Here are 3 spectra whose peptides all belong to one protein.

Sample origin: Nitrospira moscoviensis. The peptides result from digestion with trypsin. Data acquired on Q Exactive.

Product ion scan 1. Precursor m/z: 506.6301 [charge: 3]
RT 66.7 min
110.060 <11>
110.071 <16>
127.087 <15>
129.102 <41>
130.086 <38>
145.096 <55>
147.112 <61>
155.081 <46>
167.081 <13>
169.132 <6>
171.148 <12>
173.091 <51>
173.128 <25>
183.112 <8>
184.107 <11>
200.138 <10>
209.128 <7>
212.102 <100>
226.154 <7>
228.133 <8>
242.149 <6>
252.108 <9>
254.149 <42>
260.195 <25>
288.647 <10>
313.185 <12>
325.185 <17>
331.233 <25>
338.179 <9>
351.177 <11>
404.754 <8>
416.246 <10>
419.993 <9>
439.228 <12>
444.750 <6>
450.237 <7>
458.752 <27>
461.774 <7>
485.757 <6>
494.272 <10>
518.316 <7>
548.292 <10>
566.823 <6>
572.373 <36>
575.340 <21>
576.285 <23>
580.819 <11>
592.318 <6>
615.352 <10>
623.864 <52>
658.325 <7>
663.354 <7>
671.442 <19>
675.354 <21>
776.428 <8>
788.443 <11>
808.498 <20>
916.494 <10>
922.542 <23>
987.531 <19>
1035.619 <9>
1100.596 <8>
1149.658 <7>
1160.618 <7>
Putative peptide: ATVPNINHVLQALK
ID confidence: 99%
Competing matches: none found
Fragment matches:
ion	m/z
Imm-H	110.071
y1-H2O	129.102
y1-NH3	130.086
a2	145.096
y1	147.112
b2-H2O	155.081
b2	173.091
int PN-CO	184.107
int NI-CO	200.138
int PN	212.102
int NI	228.133
int LQ	242.149
int NH	252.108
b3-H2O	254.149
y2	260.195
int LQA	313.185
int PNI	325.185
y3	331.233
int NHV	351.177
y7++	404.754
y11+++	416.246
int PNIN	439.228
y8++	461.774
y9++	518.316
y10-NH3++	566.823
y5	572.373
y10++	575.340
int PNINH	576.285
y11-NH3++	615.352
y11++	623.864
y6	671.442
int PNINHV	675.354
y7	808.498
y8	922.542
y9	1035.619
y10	1149.658

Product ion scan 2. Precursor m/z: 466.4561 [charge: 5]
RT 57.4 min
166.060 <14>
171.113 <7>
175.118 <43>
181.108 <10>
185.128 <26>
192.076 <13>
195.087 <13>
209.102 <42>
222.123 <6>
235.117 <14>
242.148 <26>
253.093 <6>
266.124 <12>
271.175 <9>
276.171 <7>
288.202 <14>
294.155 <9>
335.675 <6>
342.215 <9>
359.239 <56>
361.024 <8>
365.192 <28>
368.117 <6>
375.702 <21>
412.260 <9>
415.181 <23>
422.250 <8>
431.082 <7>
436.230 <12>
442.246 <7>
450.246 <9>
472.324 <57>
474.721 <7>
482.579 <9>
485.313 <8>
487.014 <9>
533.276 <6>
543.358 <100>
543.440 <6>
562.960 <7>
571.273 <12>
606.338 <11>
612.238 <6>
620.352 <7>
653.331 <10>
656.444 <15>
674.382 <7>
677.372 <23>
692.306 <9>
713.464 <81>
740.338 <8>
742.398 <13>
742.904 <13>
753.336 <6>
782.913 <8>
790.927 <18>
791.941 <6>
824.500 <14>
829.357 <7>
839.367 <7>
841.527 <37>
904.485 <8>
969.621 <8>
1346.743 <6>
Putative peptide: AGAIAHGVAPHDDFKQGLALALR
ID confidence: 98%
Competing matches: none found
Fragment matches:
ion	m/z
int VA	171.113
y1	175.118
int AH-CO	181.108
int AI	185.128
int HG	195.087
int AH	209.102
int PH	235.117
int GAI	242.148
int HD	253.093
int AHG	266.124
y2-NH3	271.175
int FK	276.171
y2	288.202
int HGV	294.155
y3-NH3	342.215
y3	359.239
int AHGV	365.192
int HDD	368.117
y4	472.324
y9++	485.313
y5	543.358
int PHDDF	612.238
y6	656.444
b8	677.372
y7	713.464
int PHDDFK	740.338
y13++	742.398
y13++ iso1	742.904
y14++	790.927
y8-NH3	824.500
y8	841.527
y17++	904.485
y9	969.621
y12	1346.743

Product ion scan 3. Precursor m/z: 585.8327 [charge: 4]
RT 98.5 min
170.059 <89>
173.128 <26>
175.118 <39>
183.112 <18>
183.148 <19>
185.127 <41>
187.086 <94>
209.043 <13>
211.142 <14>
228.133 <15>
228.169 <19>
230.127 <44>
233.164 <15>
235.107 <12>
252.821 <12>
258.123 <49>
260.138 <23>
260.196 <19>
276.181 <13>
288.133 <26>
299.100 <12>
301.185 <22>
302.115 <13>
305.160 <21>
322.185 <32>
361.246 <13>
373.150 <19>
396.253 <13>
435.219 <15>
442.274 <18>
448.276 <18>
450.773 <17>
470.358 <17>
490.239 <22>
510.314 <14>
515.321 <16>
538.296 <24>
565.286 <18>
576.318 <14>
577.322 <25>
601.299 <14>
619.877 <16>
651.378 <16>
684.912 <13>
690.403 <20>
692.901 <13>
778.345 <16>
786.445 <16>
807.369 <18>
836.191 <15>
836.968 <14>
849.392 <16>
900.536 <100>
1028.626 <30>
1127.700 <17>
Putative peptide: LATGVGGLTWEQVKPLIESTLK
ID confidence: 99%
Competing matches: none found
Fragment matches:
ion	m/z
b2	185.127
int GGL	228.133
y2	260.196
y3	361.246
b5	442.274
y4	448.276
y8++	450.773
b7-H2O	538.296
y5	577.322
y11-NH3++	619.877
b8-H2O	651.378
y6	690.403
y12++	692.901
y7-NH3	786.445
y8	900.536
y9	1028.626
y10	1127.700

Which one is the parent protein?
Appr-1-p processing enzyme family protein (NITMOv2_0033, A0A0K2G7B8).

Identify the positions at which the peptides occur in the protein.
AGAIAHGVAPHDDFKQGLALALR (14-36), ATVPNINHVLQALK (90-103), LATGVGGLTWEQVKPLIESTLK (119-140).

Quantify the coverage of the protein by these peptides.
Residues covered: 59; residues in the protein: 161; coverage: 37%.